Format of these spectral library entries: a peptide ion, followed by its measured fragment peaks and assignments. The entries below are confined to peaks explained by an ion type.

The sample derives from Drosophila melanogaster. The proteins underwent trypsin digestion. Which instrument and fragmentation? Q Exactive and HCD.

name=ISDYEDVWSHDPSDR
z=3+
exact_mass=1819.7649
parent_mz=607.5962
# mass/charge Relative ion
102.055 26 Imm-E
110.072 30 Imm-H
136.076 77 Imm-Y
159.092 78 Imm-W
173.128 29 a(2)
175.119 71 y(1)
183.113 13 b(2)-H2O
201.123 96 b(2)
290.144 16 y(2)
408.140 20 int(DYE)
474.230 100 y(4)
589.255 11 y(5)
726.315 13 y(6)
813.346 29 y(7)
999.428 29 y(8)
END
How sure: very strong, 99%

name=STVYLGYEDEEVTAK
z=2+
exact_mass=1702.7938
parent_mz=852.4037
# mass/charge Relative ion
129.102 18 y(1)-H2O
130.086 9 y(1)-NH3
136.076 51 Imm-Y
147.113 17 y(1)
161.092 7 a(2)
171.076 23 b(2)-H2O
189.087 20 b(2)
201.123 20 y(2)-NH3
218.150 10 y(2)
229.117 12 int(EV)
235.144 18 int(VY-CO)
245.076 10 int(ED)
249.159 25 int(YL-CO)
263.138 14 int(VY)
270.144 100 b(3)-H2O
277.155 14 int(YL)
288.155 44 b(3)
319.197 29 y(3)
374.119 10 int(EDE)
423.224 12 a(4)
433.208 8 b(4)-H2O
451.219 18 b(4)
547.310 12 y(5)
676.354 11 y(6)
791.378 13 y(7)
920.416 17 y(8)
1083.483 16 y(9)
1140.505 69 y(10)
1253.587 27 y(11)
1416.651 13 y(12)
END
How sure: very strong, 99%

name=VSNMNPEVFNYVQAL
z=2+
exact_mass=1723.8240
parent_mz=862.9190
# mass/charge Relative ion
101.071 30 Imm-Q
120.081 39 Imm-F
132.102 46 y(1)
136.076 100 Imm-Y
169.097 8 b(2)-H2O
187.107 9 b(2)
203.139 20 y(2)
283.141 12 b(3)-H2O
299.171 9 int(VQA)
301.150 26 b(3)
313.187 49 y(3)-H2O
326.171 25 int(PEV)
331.197 18 y(3)
341.146 8 int(NPE)
360.134 7 int(NMN)
361.185 8 int(VFN)
377.180 12 int(NYV)
425.182 23 int(FNY)
440.213 8 int(NPEV)
447.162 12 int(SNMN)
473.237 9 int(PEVF)
524.251 13 int(VFNY)
529.208 15 b(5)-NH3
546.231 19 b(5)
587.281 17 int(PEVFN)
750.344 18 int(PEVFNY)
755.298 13 b(7)-NH3
772.325 10 b(7)
854.371 8 b(8)-NH3
871.395 15 b(8)
1132.499 15 b(10)
1295.565 9 b(11)
END
How sure: very strong, 99%